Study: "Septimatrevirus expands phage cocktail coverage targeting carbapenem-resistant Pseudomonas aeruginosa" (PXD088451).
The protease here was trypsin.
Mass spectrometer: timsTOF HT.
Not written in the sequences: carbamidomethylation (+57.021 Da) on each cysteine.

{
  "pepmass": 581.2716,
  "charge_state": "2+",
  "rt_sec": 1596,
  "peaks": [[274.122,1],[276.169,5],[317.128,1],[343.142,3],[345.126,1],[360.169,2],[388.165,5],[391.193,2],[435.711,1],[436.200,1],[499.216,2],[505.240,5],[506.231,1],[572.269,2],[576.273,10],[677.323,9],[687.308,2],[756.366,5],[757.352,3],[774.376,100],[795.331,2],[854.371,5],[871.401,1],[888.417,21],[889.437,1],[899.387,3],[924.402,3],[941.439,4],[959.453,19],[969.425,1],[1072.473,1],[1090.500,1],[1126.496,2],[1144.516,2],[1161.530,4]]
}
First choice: AMANPTANDTR (confidence 0.99)
Chemical formula: C45H76N16O18S; Error: +3.6 ppm; Explained intensity: 89%; Bond coverage: 9 of 10; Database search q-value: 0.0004; Precursor neutral mass: 1160.529 Da; Termini: one end was not made by the enzyme; Order not fixed by the main ion series: T10-R11
Ions assigned:
276.169	y2
391.193	y3
505.240	y4
576.273	y5
677.323	y6
774.376	y7
888.417	y8
959.453	y9
1090.500	y10
274.122	b3
388.165	b4
756.366	y7-H2O
757.352	y7-NH3
871.401	y8-NH3
435.711	y8-H2O^2
436.200	y8-NH3^2
941.439	y9-H2O
1072.473	y10-H2O
969.425	b10-H2O
360.169	a4
572.269	parent-H2O^2
1161.530	parent
317.128	int. MAN
499.216	int. PTAND